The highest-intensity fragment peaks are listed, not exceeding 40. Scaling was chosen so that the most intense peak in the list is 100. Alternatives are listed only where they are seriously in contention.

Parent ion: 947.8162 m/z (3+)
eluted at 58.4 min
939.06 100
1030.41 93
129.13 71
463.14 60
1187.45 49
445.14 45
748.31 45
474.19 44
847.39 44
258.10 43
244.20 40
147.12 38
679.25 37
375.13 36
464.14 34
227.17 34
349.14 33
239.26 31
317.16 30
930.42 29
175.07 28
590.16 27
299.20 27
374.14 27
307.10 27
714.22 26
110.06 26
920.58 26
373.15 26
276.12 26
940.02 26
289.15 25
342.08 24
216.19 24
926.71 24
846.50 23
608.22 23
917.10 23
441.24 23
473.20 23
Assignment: Q(deam)LAM(ox)HVAASKPEFVKPEDVSADVVEK (0.70)
Observed mass: 2840.427 Da
Annotated peaks:
939.06 100 <?>
1030.41 93 <?>
129.13 71 <y1-H2O>
463.14 60 <?>
1187.45 49 <y11>
445.14 45 <?>
748.31 45 <?>
474.19 44 <y4>
847.39 44 <?>
258.10 43 <?>
244.20 40 <?>
147.12 38 <y1>
679.25 37 <b6-H2O>
375.13 36 <y3>
464.14 34 <?>
227.17 34 <?>
349.14 33 <b6++>
239.26 31 <?>
317.16 30 <?>
930.42 29 <?>
175.07 28 <?>
590.16 27 <?>
299.20 27 <?>
374.14 27 <y7++>
307.10 27 <?>
714.22 26 <b13++>
110.06 26 <imm(H)>
920.58 26 <?>
373.15 26 <?>
276.12 26 <y2>
940.02 26 <?>
289.15 25 <?>
342.08 24 <?>
216.19 24 <?>
926.71 24 <?>
846.50 23 <y8>
608.22 23 <?>
917.10 23 <?>
441.24 23 <?>
473.20 23 <?>

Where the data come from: Organism of origin: Salmonella phage SPN3US. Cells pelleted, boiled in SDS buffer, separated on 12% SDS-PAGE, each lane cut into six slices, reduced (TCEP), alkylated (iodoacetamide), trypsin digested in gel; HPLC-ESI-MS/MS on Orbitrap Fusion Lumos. Sample details: material: cells; medium: M9CA medium with glucose. The proteins were cleaved with trypsin. The mass spectrometer used for acquisition was Orbitrap Fusion Lumos. Fragment m/z values are accurate only to about 0.5.